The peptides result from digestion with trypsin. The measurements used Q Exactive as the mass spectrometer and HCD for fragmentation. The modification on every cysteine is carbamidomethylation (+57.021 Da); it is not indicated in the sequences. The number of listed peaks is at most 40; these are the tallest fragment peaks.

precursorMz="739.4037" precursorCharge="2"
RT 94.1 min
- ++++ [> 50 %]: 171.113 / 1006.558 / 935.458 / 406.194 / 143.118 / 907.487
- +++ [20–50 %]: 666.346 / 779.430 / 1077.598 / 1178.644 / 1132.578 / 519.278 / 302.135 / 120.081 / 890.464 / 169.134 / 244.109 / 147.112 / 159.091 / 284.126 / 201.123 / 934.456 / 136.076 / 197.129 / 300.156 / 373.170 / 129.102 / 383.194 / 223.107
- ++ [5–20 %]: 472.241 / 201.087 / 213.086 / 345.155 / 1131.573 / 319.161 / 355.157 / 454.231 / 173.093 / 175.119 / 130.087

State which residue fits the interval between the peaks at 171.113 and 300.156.
Observed 129.043, residue mass 129.043, matched to glutamate (E).

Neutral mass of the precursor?
M = (m/z − 1.00728) × 2 = 1476.793 Da.

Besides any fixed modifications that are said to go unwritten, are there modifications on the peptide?
None.

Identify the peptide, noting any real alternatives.
* VAETAVQLFISGDK | 90%

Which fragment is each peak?
120.081 [Imm-F], 129.102 [y1-H2O+], 130.087 [y1-NH3+], 143.118 [a2+], 147.112 [y1+], 171.113 [b2+], 173.093 [int TA], 201.087 [int AE], 201.123 [int IS], 300.156 [b3+], 302.135 [y3-NH3+], 319.161 [y3+], 373.170 [int AETA], 383.194 [b4-H2O+], 406.194 [y4+], 454.231 [b5-H2O+], 472.241 [b5+], 519.278 [y5+], 666.346 [y6+], 779.430 [y7+], 890.464 [y8-NH3+], 907.487 [y8+], 1006.558 [y9+], 1077.598 [y10+], 1178.644 [y11+]

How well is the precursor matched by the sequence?
m/z calculated: 739.3985. Resulting error: +7.1 ppm.

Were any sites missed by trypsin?
Missed cleavages: none.

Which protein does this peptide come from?
Eukaryotic peptide chain release factor subunit 1 (ETF1, P62495, Homo sapiens), residues 205 to 218 (shared; other genes: 1).

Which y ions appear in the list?
y1, y3, y4, y5, y6, y7, y8, y9, y10 and y11.